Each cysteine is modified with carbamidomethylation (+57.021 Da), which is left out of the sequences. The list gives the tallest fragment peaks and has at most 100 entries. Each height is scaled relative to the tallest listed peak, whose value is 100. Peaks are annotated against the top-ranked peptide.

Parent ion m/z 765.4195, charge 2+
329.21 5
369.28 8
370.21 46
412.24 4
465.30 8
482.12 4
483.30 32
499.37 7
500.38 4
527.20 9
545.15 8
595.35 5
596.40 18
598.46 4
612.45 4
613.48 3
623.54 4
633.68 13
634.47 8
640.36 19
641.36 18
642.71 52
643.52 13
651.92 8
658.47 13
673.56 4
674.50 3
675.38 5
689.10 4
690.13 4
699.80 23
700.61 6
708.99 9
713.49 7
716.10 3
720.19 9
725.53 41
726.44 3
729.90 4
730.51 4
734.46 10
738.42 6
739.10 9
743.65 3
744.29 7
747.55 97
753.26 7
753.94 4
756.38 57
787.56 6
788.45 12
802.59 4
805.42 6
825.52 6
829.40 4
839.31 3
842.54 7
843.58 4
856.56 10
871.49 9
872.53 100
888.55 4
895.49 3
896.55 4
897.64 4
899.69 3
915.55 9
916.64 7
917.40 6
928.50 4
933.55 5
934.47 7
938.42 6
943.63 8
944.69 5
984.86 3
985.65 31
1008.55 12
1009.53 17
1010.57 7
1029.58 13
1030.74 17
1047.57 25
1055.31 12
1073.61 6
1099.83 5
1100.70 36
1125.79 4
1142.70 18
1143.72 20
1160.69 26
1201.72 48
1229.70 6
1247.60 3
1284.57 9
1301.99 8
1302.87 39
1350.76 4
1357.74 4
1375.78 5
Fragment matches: b3 = 329.21, y3 = 370.21, b4-18 = 412.24, y4-18 = 465.30, y4 = 483.30, b5-18 = 527.20, y5 = 596.40, b6-18 = 640.36, y11^2 = 651.92, b6 = 658.47, y12^2 = 708.99, y6 = 725.53, y6 13C = 726.44, precursor-18^2 = 756.38, b7-17 = 788.45, b7 = 805.42, y7 = 872.53, b8 = 934.47, y8 = 985.65, b9-18 = 1029.58, b9 = 1047.57, y9 = 1100.70, b10-18 = 1142.70, b10-17 = 1143.72, b10 = 1160.69, y10 = 1201.72, b11-18 = 1229.70, y11 = 1302.87, b12-18 = 1357.74, b12 = 1375.78
Likeliest peptide: LNTTDIFEILSQK[Label:13C(6)15N(2)]
Confidence: 99%
Chemical formula: C62[13C]6H112N14[15N]2O23; Error: +1.1 ppm; Bonds covered: 11 of 12; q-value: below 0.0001; Protein: 3-isopropylmalate dehydrogenase (leuB, P65100); Protein positions: 333-345; Organism: Staphylococcus aureus; Observed mass: 1528.824 Da

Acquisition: Species of origin: Staphylococcus aureus subsp. aureus str. Newman. Digested with trypsin. Precursors were fragmented using CID. Expect fragment mass errors of up to 0.5 m/z.